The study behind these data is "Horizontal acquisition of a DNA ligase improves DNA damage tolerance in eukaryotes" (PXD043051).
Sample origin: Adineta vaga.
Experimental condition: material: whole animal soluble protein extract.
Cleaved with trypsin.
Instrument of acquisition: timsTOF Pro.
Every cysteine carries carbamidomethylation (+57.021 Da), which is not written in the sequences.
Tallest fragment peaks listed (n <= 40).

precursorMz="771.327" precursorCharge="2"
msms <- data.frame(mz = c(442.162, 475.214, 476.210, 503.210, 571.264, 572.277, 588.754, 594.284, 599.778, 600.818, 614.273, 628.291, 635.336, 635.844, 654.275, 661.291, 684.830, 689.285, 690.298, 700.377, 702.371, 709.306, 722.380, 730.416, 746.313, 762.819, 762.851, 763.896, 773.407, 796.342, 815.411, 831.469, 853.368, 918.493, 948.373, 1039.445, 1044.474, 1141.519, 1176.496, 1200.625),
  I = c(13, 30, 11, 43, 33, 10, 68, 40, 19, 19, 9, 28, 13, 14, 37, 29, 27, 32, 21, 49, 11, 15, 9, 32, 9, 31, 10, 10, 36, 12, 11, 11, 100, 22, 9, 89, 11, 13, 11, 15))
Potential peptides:
1. YAMHWGSDASSSSR (confidence 99%)
Molecular formula: C64H92N20O23S; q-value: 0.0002; Termini: one end was not made by the enzyme
Ion assignments: 475.21 (a4); 503.21 (b4); 588.75 (y11++); 594.28 (y6); 654.28 (y12++); 661.29 (a5); 689.29 (b5); 709.31 (y7); 746.31 (b6); 762.82 (precursor-NH3++); 796.34 (y8); 853.37 (y9); 948.37 (b8); 1039.45 (y10); 1176.50 (y11)